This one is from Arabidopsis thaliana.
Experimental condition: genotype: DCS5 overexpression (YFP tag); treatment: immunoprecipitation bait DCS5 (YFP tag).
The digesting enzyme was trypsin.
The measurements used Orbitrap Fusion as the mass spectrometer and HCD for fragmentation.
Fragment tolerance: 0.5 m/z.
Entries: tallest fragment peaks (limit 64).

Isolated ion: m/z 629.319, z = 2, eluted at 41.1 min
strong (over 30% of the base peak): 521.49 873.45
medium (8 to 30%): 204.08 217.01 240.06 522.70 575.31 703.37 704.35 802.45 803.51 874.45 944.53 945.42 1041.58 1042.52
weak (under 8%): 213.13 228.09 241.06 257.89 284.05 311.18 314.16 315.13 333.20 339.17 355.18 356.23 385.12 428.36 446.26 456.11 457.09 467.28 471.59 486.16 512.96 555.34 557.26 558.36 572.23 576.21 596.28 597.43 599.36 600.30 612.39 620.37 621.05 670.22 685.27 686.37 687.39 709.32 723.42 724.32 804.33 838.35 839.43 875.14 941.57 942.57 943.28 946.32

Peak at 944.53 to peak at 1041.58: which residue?
With a residue mass of 97.05, proline (P) matches the gap of 97.05.

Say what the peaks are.
mz,ion
204.08,y2
333.20,y3
446.26,y4
575.31,y5
703.37,y6
802.45,y7
873.45,y8
944.53,y9
1041.58,y10
521.49,y10++
217.01,b2
314.16,b3
385.12,b4
555.34,b6
315.13,y3-H2O
557.26,y5-H2O
558.36,y5-NH3
685.27,y6-H2O
686.37,y6-NH3
576.21,y5 isotope
704.35,y6 isotope
803.51,y7 isotope
874.45,y8 isotope
945.42,y9 isotope
1042.52,y10 isotope

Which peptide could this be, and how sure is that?
TDPAAVQELEGK - 99%

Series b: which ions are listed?
b2, b3, b4 and b6.

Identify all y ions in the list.
y2, y3, y4, y5, y6, y7, y8, y9 and y10.

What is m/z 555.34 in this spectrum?
You are looking at b6 at m/z 555.34, which corresponds to the first 6 residues (TDPAAV), charge 1+.

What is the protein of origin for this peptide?
Glutathione S-transferase F8, chloroplastic (GSTF8, Q96266), residues 178 to 189 (shared; other genes: 4).